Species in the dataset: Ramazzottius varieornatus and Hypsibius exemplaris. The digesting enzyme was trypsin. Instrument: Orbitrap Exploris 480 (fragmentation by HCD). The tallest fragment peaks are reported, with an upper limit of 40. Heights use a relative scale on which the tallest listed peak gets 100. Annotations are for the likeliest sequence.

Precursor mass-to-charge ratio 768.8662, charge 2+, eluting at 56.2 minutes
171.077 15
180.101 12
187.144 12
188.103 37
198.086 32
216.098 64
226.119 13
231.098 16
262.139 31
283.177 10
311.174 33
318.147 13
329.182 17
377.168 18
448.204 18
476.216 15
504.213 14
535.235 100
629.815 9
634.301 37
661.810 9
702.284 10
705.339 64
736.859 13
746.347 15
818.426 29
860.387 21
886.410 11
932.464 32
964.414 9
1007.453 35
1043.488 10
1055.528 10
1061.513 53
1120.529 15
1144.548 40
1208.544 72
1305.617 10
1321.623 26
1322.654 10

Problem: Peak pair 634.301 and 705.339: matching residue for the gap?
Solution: It works out to 71.038, which fits alanine (A) (residue mass 71.037).

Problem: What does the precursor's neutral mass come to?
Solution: 1535.718 Da [(m/z − 1.00728) × 2].

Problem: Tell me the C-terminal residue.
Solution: Lysine, i.e. K.

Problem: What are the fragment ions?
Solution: [(262.139, "y2 +DK"), (377.168, "y3 +D"), (448.204, "y4 +A"), (535.235, "y5 +S"), (634.301, "y6 +V"), (705.339, "y7 +A"), (818.426, "y8 +L"), (932.464, "y9 +N"), (1061.513, "y10 +E"), (1208.544, "y11 +M(+15.99)"), (1321.623, "y12 +I"), (216.098, "b2 +NT"), (329.182, "b3 +I"), (476.216, "b4 +M(+15.99)"), (1043.488, "y10-H2O"), (1144.548, "y11-CH4SO"), (198.086, "b2-H2O"), (311.174, "b3-H2O"), (702.284, "b6-NH3"), (886.410, "b8-NH3"), (188.103, "a2"), (736.859, "parent-CH4SO(2+)"), (504.213, "int. IM(+15.99)EN")]

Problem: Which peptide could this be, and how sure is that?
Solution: NTIM(+15.99)ENLAVSADDK [very strong, 99%]
Probably mixed in: TEANLFNAQEENR (2+, m/z 768.36): b2 231.098, y6 746.347, y7 860.387, y8 1007.453, y11 1305.617